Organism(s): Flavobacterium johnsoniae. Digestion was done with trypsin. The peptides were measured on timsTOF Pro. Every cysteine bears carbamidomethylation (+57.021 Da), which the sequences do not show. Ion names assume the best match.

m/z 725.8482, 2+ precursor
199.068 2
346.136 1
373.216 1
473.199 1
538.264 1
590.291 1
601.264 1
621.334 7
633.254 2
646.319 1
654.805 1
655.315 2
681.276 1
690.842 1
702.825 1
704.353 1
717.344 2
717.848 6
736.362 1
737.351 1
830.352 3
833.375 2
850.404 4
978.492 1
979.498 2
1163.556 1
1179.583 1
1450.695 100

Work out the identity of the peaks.
precursor at 1450.695, y(5) at 621.334, y(7) at 850.404, b(8) at 830.352, precursor-NH3 2+ at 717.344, y(7)-NH3 at 833.375, b(5) at 473.199, y(6) at 736.362, y(9)-NH3 2+ at 538.264, y(3) at 373.216, y(10) 2+ at 590.291, y(8) at 978.492, y(11) 2+ at 654.805, y(10) at 1179.583

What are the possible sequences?
- AAESNKNDFTTPR, probability 99%

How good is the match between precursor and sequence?
The m/z should be 725.8497 in theory, so the error is -2.0 ppm.